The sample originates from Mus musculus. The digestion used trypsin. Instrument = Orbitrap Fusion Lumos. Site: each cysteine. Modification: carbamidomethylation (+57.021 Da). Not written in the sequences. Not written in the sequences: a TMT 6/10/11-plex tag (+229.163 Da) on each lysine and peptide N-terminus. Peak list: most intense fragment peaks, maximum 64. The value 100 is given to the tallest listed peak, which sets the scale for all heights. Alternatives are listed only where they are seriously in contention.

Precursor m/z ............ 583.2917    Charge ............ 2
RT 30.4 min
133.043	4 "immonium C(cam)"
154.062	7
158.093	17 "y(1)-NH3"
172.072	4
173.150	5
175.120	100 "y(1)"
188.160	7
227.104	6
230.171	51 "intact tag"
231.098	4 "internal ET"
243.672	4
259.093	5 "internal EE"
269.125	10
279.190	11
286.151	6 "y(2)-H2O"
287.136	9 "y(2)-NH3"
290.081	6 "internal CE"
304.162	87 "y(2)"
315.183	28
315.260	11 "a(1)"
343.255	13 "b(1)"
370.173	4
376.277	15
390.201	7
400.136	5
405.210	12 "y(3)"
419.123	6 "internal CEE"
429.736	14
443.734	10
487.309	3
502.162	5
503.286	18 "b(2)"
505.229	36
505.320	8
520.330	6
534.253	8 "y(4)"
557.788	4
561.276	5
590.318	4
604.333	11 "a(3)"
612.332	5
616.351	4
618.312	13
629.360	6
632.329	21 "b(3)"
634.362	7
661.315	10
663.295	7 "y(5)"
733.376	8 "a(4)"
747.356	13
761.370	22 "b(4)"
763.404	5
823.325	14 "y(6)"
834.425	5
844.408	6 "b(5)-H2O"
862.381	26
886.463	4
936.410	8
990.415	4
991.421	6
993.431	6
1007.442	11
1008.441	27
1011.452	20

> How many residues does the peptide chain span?
It contains 7 residues.

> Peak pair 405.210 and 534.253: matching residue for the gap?
The peaks are 129.043 apart, matching glutamate (E) with residue mass 129.043.

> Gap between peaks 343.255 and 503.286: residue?
Delta = 160.031; match: cysteine (C) with carbamidomethylation (residue mass 160.031).

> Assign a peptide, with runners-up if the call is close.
{"LCEETER": "99%"}
Further peaks fit a co-eluting peptide: CDLEDER, 2+, precursor 583.27. Ions: b(2) 505.23, b(3) 618.31, y(5) 661.32, b(4) 747.36, b(5) 862.38, b(6) 991.42